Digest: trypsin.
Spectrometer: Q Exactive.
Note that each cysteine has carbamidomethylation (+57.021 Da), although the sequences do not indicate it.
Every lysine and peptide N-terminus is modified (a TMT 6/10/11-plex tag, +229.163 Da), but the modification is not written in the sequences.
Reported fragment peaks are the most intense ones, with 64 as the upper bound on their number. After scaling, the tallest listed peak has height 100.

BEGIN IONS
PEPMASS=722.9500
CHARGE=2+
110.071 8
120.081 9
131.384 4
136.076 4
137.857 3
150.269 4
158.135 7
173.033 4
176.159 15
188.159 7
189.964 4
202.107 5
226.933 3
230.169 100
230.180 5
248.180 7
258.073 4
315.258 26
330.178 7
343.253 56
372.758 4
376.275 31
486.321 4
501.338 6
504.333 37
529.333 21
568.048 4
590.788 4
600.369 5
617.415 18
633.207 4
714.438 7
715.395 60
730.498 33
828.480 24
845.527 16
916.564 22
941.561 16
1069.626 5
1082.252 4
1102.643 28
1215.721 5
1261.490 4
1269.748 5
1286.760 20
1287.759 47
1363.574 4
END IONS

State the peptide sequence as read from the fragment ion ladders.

With m/z 722.9500 and charge 2+, the precursor has a neutral mass of 1443.885 Da.

From the C-terminus, the y series, with water plus one proton (19.018) as its origin:
y1 376.275: +357.257 = K(+229.16)
y2 504.333: +128.058 = Q
y3 617.415: +113.082 = L/I
y4 730.498: +113.083 = L/I
y5 845.527: +115.029 = D
y6 916.564: +71.037 = A
y7 1102.643: +186.079 = W
Between the last y ion and the whole peptide (MH+): 342.25 = L/I with the terminal +229.16

b series, N-terminal end first, starting from the mass of a proton (1.007):
b1 343.253: +342.246 = L/I with the terminal +229.16
b2 529.333: +186.080 = W
b3 600.369: +71.036 = A
b4 715.395: +115.026 = D
b5 828.480: +113.085 = L/I
b6 941.561: +113.081 = L/I
b7 1069.626: +128.065 = Q
From the final b ion to the whole peptide (MH+ minus water): 357.26 = K(+229.16)

It matches LWADLIQK, which is 1443.886 Da by calculation. The steps do not tell L from I, so the letters chosen there are not shown by the ladders.

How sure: very high
Assigned peaks: 230.169 [intact tag]; 715.395 [b4]; 343.253 [b1]; 504.333 [y2]; 730.498 [y4]; 376.275 [y1]; 1102.643 [y7]; 315.258 [a1]; 828.480 [b5]; 916.564 [y6]; 529.333 [b2]; 617.415 [y3]; 845.527 [y5]; 941.561 [b6]; 714.438 [precursor-NH3++]; 501.338 [a2]; 600.369 [b3]; 1069.626 [b7]; 486.321 [y2-H2O]